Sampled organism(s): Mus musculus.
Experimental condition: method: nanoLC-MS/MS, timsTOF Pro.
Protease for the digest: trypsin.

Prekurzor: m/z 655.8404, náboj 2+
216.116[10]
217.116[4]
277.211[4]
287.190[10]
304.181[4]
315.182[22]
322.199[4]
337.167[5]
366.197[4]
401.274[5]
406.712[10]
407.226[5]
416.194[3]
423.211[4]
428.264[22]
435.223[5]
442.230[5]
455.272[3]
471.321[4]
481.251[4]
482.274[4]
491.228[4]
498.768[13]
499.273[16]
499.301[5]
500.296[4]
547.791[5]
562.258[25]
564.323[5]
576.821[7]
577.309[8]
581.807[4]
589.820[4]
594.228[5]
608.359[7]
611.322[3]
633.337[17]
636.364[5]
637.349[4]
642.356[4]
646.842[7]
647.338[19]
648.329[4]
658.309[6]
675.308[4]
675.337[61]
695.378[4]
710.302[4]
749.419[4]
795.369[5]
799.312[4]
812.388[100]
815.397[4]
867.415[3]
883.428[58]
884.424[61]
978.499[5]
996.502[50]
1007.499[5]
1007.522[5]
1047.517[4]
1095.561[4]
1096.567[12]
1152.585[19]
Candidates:
  [Carbamidomethyl]-TGVLAHLEEER [possible]
Observed mass: 1309.666 Da
Fragment matches: y8++ 498.77; y8++ M+1 499.27; precursor-H2O++ 646.84; y5-NH3 658.31; y5 675.34; b7 749.42; y6-NH3 795.37; y6 812.39; y7 883.43; y7 M+1 884.42; y8-H2O 978.50; y8 996.50; b9 1007.52; y9 1095.56; y10 1152.59